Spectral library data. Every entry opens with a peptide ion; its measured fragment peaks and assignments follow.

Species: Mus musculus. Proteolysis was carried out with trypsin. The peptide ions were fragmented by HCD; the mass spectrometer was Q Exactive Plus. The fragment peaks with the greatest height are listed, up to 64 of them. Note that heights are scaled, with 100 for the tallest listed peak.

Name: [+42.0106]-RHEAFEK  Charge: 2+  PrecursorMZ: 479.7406
70.066, 30
72.082, 12
74.061, 7
84.045, 17 <Imm-E-H2O>
84.081, 80 <Imm-K-NH3>
86.097, 29
97.442, 6
97.449, 9
101.071, 11
101.108, 3 <Imm-K>
102.056, 35 <Imm-E>
104.053, 3
110.072, 21 <Imm-H>
112.087, 8 <Imm-R-NH3>
120.081, 39 <Imm-F>
129.103, 100 <y1-H2O+>
130.087, 56 <y1-NH3+>
136.076, 8
147.113, 76 <y1+>
157.097, 3
173.128, 6
175.119, 19
185.091, 3
199.119, 7 <b1+>
201.124, 8
213.088, 3
230.113, 3
240.134, 14
249.124, 3 <FE-CO internal>
251.161, 3
253.131, 3
258.145, 37 <y2-H2O+>
267.107, 3 <HE internal>
268.633, 8 <b4++>
276.155, 18 <y2+>
277.119, 6 <FE internal>
328.169, 3
336.179, 5 <b2+>
415.231, 15
423.223, 9 <y3+>
428.202, 3
449.213, 3
450.773, 10
458.273, 10
461.217, 3
462.222, 7
465.221, 13 <b3+>
470.734, 14 <precursor-H2O++>
494.259, 10 <y4+>
508.265, 7 <a4+>
518.245, 3 <b4-H2O+>
536.259, 36 <b4+>
537.255, 11
623.308, 5 <y5+>
637.318, 3
639.293, 3
655.331, 25 <a5+>
665.312, 7 <b5-H2O+>
683.327, 36 <b5+>
760.359, 6 <y6+>
784.371, 26 <a6+>
812.369, 32 <b6+>
830.385, 12
844.367, 6
Chance of being right: 0.90